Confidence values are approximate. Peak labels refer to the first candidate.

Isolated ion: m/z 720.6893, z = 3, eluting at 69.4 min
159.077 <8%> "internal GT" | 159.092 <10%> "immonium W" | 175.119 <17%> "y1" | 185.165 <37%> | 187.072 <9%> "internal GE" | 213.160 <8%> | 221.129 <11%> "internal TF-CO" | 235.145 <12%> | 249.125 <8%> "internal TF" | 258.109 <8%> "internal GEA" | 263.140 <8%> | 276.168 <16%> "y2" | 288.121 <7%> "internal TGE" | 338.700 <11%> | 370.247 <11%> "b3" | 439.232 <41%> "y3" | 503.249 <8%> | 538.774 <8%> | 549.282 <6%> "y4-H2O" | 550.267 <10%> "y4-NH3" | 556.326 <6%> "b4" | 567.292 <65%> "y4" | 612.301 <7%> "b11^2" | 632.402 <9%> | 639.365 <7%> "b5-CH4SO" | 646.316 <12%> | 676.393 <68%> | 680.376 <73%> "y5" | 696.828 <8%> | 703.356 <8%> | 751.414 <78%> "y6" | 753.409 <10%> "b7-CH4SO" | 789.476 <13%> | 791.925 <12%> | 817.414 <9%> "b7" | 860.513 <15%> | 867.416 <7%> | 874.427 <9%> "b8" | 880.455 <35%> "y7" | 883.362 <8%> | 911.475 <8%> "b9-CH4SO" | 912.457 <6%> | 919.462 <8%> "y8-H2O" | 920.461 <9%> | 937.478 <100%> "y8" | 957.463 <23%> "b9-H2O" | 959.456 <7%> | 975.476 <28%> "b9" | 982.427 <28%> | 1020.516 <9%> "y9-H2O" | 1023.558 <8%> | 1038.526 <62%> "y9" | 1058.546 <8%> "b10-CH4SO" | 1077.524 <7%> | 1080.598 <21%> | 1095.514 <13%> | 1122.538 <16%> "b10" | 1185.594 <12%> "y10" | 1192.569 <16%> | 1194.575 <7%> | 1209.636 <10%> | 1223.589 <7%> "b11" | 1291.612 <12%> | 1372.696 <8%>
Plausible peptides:
  KLQWM(ox)GGGTFTGEALQYTR - 0.99
PTMs: oxidation on M5
Elemental formula: C96H146N26O29S
Calculated monoisotopic mass: 2159.0470 Da
Precursor mass error: -0.4 ppm
Matched intensity: 65%
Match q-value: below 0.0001
Observed mass: 2159.046 Da

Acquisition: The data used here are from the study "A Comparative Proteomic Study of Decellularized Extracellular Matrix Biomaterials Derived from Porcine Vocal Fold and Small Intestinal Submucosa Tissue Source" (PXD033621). Taxon: Sus scrofa. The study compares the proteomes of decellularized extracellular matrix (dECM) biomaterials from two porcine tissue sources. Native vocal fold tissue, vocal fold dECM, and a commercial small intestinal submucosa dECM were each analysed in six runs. Sample conditions: material: vocal fold; treatment: decellularized. Digestion was done with trypsin. Data were collected on Orbitrap Fusion.